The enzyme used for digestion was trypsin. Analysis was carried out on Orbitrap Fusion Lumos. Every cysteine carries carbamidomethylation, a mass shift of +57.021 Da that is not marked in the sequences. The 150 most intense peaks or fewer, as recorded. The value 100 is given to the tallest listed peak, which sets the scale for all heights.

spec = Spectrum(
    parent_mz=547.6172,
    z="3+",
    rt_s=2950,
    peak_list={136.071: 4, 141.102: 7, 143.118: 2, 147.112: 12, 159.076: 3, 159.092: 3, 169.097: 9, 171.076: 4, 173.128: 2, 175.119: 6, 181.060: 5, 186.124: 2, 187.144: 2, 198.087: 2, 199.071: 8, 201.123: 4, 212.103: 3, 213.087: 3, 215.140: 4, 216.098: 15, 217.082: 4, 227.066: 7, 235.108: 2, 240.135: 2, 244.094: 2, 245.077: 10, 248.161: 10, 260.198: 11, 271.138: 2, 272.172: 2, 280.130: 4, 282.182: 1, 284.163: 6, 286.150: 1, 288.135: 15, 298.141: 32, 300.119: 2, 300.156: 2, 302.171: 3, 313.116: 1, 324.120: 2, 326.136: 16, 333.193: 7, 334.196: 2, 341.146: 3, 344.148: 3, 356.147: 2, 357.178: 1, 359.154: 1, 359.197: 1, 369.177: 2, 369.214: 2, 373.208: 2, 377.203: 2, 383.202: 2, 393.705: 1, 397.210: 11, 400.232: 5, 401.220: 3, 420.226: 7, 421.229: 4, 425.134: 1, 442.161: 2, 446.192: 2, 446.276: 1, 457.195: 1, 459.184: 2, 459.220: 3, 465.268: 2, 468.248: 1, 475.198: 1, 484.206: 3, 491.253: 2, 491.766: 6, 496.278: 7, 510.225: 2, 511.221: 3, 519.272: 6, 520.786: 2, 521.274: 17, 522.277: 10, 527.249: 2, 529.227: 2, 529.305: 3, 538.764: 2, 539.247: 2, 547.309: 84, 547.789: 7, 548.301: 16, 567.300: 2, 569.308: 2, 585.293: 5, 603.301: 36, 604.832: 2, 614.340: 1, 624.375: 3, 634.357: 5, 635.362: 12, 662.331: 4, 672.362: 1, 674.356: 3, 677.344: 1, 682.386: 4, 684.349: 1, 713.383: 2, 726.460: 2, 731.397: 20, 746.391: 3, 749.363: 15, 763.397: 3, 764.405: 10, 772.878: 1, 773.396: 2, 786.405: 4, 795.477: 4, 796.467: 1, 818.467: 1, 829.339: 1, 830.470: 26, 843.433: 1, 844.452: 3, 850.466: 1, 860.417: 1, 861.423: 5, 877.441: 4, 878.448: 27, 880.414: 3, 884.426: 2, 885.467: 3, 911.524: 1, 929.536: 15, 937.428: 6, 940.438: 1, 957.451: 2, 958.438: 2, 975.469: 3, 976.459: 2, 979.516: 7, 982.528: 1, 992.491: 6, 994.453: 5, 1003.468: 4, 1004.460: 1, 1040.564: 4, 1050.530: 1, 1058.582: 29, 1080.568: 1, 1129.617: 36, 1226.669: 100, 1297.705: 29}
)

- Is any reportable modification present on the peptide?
  No modification to report.

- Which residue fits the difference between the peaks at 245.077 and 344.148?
  Here the gap is 99.071, a match for valine (V) with its residue mass of 99.068.

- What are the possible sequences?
    EDVAPAEVVKPEETK 99%

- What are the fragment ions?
  AP-CO internal (141.102), y1 (147.112), AP internal (169.097), a2 (217.082), b2-H2O (227.066), APA internal (240.135), b2 (245.077), y2 (248.161), PAE-H2O internal (280.130), PAE internal (298.141), AEV internal (300.156), b3-H2O (326.136), b3 (344.148), PEE internal (356.147), y3-H2O (359.197), APAE internal (369.177), y3 (377.203), PAEV internal (397.210), PEET internal (457.195), y8 2+ (465.268), PAEVV internal (496.278), y9-H2O 2+ (520.786), y9-NH3 2+ (521.274), y5-H2O (585.293), y5 (603.301), y11-H2O 2+ (604.832), PAEVVK internal (624.375), y6-H2O (713.383), y6 (731.397), y7 (830.470), y8-H2O (911.524), y8 (929.536), y9-H2O (1040.564), y9 (1058.582), y10 (1129.617), y11 (1226.669), y12 (1297.705)

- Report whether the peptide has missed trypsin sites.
  No missed cleavages.